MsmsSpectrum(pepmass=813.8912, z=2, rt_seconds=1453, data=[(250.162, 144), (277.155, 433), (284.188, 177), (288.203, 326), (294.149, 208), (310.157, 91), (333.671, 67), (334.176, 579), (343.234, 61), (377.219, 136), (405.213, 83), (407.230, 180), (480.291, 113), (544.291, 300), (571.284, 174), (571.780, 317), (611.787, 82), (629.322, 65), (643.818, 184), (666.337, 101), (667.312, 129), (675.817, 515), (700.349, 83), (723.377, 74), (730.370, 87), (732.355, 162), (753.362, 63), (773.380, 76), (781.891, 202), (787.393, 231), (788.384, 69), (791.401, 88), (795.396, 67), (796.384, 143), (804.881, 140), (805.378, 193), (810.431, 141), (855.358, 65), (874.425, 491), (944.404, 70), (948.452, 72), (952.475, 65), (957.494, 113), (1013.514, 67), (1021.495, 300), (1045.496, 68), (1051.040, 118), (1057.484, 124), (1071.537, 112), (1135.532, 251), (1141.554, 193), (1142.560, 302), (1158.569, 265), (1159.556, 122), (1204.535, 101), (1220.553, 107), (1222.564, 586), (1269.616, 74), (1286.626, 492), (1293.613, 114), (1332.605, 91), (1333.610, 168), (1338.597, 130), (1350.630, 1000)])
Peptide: YIGASNFSGWHLM(+15.99)K
Match confidence: confident, 99%
Could also be: none
Modified residues: oxidation on M13 | Elemental formula: C75H107N19O20S | Calculated monoisotopic mass: 1625.7660 Da | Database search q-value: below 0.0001
Marked peaks:
294.149 y2+
407.230 y3+
544.291 y4+
730.370 y5+
787.393 y6+
874.425 y7+
1021.495 y8+
1135.532 y9+
1222.564 y10+
611.787 y10++
1293.613 y11+
1350.630 y12+
675.817 y12++
732.355 y13++
277.155 b2+
334.176 b3+
405.213 b4+
753.362 b7+
1220.553 b11+
1333.610 b12+
667.312 b12++
343.234 y3-CH4SO+
480.291 y4-CH4SO+
810.431 y7-CH4SO+
957.494 y8-CH4SO+
1071.537 y9-CH4SO+
1158.569 y10-CH4SO+
1286.626 y12-CH4SO+
1332.605 y12-H2O+
643.818 y12-CH4SO++
377.219 a4+
781.891 parent-CH4SO++
804.881 parent-H2O++
805.378 parent-NH3++

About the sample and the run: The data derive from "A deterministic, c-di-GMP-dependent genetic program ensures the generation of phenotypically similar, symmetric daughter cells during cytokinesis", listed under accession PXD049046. The biological source of the sample is Myxococcus xanthus. Sample details: material: cells; treatment: biotin 100 µM and cephalexin 35 µg/ml; time: 4 h; medium: 1% CTT liquid medium; extract: streptavidin enrichment of biotinylated proteins, on-bead tryptic digest. Proteolysis was carried out with trypsin. Fragment spectra were generated by HCD and measured on Orbitrap Exploris 480.